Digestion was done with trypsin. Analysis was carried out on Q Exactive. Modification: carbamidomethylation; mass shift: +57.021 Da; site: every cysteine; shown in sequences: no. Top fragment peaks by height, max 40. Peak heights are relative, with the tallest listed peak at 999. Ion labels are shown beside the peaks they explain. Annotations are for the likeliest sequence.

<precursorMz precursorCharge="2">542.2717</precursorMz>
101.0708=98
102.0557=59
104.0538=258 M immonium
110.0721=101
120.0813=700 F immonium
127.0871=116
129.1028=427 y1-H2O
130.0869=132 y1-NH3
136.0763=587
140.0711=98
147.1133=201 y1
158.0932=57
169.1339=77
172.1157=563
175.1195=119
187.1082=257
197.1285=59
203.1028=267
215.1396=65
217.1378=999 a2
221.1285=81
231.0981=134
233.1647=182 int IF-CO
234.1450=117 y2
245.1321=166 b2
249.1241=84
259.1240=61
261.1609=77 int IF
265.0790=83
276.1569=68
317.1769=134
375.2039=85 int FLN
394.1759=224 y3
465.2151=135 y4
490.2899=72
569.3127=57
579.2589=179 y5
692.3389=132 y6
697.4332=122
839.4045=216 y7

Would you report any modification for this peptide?
No reportable modification.

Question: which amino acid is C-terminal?
Lysine, symbol K.

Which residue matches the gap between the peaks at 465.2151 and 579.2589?
The peaks are 114.0438 apart, matching asparagine (N) with residue mass 114.0429.

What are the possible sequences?
- MIFLNACSK - almost certain, 99%

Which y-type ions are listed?
y1, y2, y3, y4, y5, y6 and y7.